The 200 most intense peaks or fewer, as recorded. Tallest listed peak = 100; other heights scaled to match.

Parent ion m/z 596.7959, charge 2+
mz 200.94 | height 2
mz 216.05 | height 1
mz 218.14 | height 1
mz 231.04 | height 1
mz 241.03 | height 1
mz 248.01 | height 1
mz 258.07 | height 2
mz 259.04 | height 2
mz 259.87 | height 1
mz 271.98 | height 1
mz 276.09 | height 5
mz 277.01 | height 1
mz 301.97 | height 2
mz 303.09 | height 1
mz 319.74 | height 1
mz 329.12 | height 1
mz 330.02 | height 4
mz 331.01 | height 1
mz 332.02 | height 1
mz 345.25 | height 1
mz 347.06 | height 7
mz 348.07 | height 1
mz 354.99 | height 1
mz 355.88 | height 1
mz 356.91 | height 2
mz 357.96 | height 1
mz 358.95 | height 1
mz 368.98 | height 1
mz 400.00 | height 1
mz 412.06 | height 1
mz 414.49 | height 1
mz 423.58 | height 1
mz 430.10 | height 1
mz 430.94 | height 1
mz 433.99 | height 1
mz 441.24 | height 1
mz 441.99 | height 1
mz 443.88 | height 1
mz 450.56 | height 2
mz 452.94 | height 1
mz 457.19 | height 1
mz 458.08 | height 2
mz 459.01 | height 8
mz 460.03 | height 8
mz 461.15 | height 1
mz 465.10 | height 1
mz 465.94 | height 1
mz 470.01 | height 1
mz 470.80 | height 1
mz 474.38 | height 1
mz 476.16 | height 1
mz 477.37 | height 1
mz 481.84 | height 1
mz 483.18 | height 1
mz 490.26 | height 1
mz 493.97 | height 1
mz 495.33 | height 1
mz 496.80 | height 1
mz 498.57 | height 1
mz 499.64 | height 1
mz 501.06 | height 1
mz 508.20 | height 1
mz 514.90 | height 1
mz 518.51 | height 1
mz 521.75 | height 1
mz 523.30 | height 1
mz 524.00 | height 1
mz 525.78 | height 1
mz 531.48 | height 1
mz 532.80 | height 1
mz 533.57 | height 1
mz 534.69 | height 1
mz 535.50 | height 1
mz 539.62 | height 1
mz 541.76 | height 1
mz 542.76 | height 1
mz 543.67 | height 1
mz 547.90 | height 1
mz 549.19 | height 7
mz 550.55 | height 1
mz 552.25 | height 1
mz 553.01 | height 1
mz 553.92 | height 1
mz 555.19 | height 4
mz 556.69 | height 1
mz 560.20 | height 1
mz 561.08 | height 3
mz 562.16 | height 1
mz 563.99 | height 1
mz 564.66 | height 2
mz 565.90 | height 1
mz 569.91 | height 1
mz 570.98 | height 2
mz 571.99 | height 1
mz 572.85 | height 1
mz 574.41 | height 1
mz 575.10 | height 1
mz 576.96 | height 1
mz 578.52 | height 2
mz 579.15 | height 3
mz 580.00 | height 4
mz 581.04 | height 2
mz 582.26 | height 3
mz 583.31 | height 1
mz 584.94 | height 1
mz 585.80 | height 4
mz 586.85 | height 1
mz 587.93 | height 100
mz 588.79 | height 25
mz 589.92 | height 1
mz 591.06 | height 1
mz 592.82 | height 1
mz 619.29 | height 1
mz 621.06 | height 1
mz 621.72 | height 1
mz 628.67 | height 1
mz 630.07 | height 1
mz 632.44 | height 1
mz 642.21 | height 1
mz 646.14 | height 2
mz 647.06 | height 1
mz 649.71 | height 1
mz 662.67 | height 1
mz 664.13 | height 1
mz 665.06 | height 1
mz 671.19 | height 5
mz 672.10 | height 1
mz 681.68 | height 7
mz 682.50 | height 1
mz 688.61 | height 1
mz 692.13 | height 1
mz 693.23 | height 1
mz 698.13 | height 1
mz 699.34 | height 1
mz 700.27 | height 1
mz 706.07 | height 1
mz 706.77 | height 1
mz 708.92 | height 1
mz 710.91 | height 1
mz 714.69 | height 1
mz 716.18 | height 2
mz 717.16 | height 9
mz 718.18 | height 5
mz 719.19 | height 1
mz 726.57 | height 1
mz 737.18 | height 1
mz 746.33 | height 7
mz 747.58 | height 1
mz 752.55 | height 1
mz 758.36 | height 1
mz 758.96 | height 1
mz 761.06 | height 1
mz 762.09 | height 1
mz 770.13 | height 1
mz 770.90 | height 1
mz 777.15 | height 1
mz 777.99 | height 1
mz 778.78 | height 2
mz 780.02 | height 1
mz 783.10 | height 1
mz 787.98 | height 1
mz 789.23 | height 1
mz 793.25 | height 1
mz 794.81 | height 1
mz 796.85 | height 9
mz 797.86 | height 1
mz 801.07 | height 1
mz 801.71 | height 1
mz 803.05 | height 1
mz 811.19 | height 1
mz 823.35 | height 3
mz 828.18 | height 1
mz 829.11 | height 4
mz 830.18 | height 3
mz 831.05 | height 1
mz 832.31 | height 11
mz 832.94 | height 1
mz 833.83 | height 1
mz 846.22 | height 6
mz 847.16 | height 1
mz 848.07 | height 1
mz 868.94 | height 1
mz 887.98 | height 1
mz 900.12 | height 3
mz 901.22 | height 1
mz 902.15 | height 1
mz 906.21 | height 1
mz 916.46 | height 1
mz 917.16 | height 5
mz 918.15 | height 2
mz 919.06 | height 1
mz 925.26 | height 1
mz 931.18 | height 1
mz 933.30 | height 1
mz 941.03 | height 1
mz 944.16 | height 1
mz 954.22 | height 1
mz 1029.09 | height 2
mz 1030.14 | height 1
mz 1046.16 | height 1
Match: QFAEEQLAEK (0.99)
Modified residues: none | Molecular formula: C52H81N13O19 | Calculated monoisotopic mass: 1191.5772 Da | Precursor error: +0.1 ppm | Matched intensity: 6% | Cleavages seen: 2 of 9 | Precursor neutral mass: 1191.577 Da | Stretches of unproven order: Q1-E4, E5-Q6, L7-K10
Fragment ions:
460.03: y4+
461.15: y4+ M+1
716.18: b6-NH3+
717.16: y6+
718.18: y6+ M+1

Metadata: Proteolytic enzyme: trypsin. Peptide fragmentation: CID. Expect fragment mass errors of up to 0.5 m/z.